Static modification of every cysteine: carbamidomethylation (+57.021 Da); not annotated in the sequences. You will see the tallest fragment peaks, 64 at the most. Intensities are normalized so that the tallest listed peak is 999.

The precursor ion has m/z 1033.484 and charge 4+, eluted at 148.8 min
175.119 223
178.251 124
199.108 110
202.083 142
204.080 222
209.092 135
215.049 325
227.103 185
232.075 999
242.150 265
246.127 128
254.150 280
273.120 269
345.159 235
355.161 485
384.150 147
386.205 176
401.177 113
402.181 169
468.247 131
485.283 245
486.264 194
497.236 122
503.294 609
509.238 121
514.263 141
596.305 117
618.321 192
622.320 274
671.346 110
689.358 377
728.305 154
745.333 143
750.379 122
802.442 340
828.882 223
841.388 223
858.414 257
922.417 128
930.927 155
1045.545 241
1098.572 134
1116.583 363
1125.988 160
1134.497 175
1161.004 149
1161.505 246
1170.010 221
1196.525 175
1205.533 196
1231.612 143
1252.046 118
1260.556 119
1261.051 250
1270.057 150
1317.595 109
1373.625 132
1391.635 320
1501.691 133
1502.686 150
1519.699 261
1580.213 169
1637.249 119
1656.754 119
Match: ACLQNSAIIATPEQLQ(-17.03)AAYEDGFHQCDAGWLADQTVR
Probability: 0.75
Neutral mass: 4129.907 Da
Assigned peaks:
y1	175.119
int(TP)	199.108
int(NS)	202.083
a2	204.080
int(PE-H2O)	209.092
int(PE)	227.103
b2	232.075
int(LQ)	242.150
int(NSA)	273.120
b3	345.159
int(PEQ)	355.161
int(NSAI)	386.205
int(QNSA)	401.177
int(CLQ)	402.181
int(PEQL)	468.247
y4-H2O	485.283
y4-NH3	486.264
y4	503.294
y5	618.321
y6-H2O	671.346
y6	689.358
b7-NH3	728.305
b7	745.333
y7	802.442
y14++	828.882
b8-NH3	841.388
b8	858.414
y16-NH3++	922.417
y16++	930.927
y9	1045.545
y10-H2O	1098.572
y10	1116.583
y19-NH3++	1125.988
y19++	1134.497
y20-H2O++	1161.004
y20-NH3++	1161.505
y20++	1170.010
y21-H2O++	1196.525
y21++	1205.533
y11	1231.612
y22-H2O++	1252.046
y22++	1261.051
y23++	1317.595
y12-H2O	1373.625
y12	1391.635
y13-H2O	1501.691
y13-NH3	1502.686
y13	1519.699
y29++	1637.249
y14	1656.754

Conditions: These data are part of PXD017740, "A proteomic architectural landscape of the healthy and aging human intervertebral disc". Derived from Homo sapiens. Recorded for this sample: material: intervertebral disc; extract: 4M guanidine hydrochloride extract, tryptic peptides; fraction: high pH reversed-phase fraction 2. Proteins were cut into peptides with trypsin. Run on Orbitrap Fusion Lumos, fragmented with HCD.